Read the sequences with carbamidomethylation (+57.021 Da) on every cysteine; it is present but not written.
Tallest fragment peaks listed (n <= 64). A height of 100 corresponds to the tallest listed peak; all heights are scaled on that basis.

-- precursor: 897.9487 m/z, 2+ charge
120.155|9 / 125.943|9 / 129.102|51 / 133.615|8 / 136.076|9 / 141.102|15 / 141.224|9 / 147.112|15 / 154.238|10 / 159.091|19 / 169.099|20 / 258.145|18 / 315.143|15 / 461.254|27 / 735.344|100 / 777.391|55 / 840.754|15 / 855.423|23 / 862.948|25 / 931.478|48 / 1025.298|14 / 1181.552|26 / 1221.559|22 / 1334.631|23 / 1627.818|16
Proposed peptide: KVTEGVETFDDIWQK (0.90)
Mods: none
Elemental formula: C81H123N19O27
Intensity explained: 33%
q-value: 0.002
Observed mass: 1793.883 Da
Order not fixed by the main ion series: K1-V6, E7-D11, W13-Q14
Peak labels:
129.102  y1-H2O
147.112  y1
159.091  immonium W
258.145  y2-NH3
461.254  y3
1181.552  y9
1221.559  b11
1334.631  b12

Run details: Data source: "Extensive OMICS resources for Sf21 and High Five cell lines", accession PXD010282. Species in the dataset: Spodoptera frugiperda and Trichoplusia ni. Experimental condition: strain: High Five; material: cells; extract: tryptic peptides, high pH reversed-phase prefractionated; method: MaxQuant Andromeda peak list, HCD FTMS. Proteolytic enzyme: trypsin. Charge deconvolution was applied to those fragments whose charge was readable.